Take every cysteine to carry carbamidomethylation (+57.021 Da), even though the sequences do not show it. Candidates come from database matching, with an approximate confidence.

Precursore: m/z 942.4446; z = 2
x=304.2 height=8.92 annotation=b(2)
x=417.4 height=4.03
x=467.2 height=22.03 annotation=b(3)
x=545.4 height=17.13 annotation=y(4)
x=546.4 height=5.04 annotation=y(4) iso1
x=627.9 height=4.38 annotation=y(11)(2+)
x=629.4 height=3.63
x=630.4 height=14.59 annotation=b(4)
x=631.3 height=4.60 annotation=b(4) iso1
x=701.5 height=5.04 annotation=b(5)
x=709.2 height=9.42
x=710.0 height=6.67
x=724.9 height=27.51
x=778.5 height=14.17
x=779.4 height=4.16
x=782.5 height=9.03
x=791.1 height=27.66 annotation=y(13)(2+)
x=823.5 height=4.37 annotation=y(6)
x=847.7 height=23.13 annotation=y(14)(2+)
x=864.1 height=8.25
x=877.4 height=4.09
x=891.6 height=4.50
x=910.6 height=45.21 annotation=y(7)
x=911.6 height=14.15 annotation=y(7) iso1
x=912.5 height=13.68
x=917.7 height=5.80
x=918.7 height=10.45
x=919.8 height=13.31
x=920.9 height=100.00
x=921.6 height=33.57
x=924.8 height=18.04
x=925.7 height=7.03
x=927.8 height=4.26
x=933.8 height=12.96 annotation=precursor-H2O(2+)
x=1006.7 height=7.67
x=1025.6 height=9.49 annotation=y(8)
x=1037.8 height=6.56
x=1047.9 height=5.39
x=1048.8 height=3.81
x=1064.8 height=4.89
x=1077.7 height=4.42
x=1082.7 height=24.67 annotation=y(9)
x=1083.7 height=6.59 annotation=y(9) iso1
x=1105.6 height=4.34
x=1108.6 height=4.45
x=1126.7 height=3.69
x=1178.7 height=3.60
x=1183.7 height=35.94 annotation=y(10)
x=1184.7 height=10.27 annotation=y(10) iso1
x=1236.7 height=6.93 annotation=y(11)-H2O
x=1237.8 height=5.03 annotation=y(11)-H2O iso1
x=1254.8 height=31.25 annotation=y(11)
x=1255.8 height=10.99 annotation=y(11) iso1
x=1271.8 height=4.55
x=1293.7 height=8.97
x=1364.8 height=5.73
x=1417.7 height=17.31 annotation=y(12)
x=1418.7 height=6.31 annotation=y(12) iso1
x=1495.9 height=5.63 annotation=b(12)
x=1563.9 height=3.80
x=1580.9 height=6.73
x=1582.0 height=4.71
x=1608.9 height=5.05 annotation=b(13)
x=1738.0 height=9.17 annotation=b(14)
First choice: (carb)-FIYYATGDSYDRIEK
Estimated confidence: probable
Modified residues: carbamylation on the N-terminus
Chemical formula: C86H122N20O28
Theoretical neutral mass: 1882.8737 Da
Matched intensity: 51%
Cleavages seen: 13 of 14
Protein match: Chaperone protein HtpG (htpG, P46208)

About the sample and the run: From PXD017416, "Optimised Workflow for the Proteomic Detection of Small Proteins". Taxon: Bacillus subtilis subsp. subtilis str. 168. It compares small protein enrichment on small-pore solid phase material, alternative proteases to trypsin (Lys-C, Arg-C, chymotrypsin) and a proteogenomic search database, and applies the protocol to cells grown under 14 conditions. The sample: strain: 168 trp+; material: cells; extract: Lys-C digest; method: LTQ Orbitrap Elite, CID. Cleavage enzyme: trypsin. Ion dissociation was performed by CID. Expect fragment mass errors of up to 0.5 m/z.